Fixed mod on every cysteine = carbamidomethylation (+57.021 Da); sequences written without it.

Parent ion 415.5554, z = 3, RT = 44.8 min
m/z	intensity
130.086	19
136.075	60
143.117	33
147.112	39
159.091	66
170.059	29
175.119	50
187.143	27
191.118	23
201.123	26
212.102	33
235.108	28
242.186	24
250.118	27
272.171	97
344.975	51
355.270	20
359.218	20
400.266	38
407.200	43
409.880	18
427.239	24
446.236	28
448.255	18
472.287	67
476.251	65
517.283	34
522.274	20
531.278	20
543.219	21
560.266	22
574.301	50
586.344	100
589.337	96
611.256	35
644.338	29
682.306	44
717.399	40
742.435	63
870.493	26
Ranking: {"PNYQGVWKPR": 0.99}
Modified residues: none; Elemental formula: C58H85N17O14; Monoisotopic mass: 1243.6462 Da; Explained intensity: 43%; Bond coverage: 8 of 9; Observed mass: 1243.644 Da; Cleavage: one end was not made by the enzyme; Order not shown by the fragments: G5-V6
Interpreted peaks:
y4 586.344
y2 272.171
immonium W 159.091
y6 742.435
immonium Y 136.075
y9²⁺ 574.301
y1 175.119
y3 400.266
y8²⁺ 517.283
b2 212.102
y7 870.493
y7-NH3²⁺ 427.239
b5-NH3 543.219
precursor-NH3³⁺ 409.880

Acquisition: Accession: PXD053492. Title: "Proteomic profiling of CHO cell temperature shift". This one is from Cricetulus griseus. Proteolysis: trypsin. Fragmentation: HCD; instrument: Orbitrap Eclipse.